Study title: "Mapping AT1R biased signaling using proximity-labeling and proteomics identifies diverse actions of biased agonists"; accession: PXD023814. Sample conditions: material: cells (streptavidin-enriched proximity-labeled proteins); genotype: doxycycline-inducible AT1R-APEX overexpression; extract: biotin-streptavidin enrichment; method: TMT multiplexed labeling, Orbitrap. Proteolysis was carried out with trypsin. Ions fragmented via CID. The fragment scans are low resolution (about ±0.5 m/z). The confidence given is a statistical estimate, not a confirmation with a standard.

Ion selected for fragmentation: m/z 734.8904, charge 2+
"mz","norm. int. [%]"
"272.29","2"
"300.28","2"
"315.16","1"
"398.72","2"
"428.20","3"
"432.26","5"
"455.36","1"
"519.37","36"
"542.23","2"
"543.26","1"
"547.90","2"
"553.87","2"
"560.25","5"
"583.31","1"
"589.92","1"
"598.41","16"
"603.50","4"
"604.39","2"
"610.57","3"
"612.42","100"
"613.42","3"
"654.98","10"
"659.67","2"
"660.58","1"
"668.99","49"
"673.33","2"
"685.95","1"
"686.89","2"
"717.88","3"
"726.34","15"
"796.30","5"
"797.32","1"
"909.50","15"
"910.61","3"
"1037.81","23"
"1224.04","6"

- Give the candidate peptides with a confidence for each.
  {"[+229.1629]-HTDNVIQWLN": "99%"}

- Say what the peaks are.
  612.42: b8(2+); 668.99: b9(2+); 519.37: b7(2+); 909.50: b6; 432.26: y3; 796.30: b5; 560.25: y4; 910.61: b6 M+1; 542.23: y4-H2O; 673.33: y5; 583.31: b3; 797.32: b5 M+1

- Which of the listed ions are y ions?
  y3, y4 and y5.

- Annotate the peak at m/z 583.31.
  The annotation at m/z 583.31 is b3, which stands for the first 3 residues (HTD), charge 1+.

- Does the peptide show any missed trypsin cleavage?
  No, none.

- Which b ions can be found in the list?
  b3, b5, b6, b7, b8 and b9.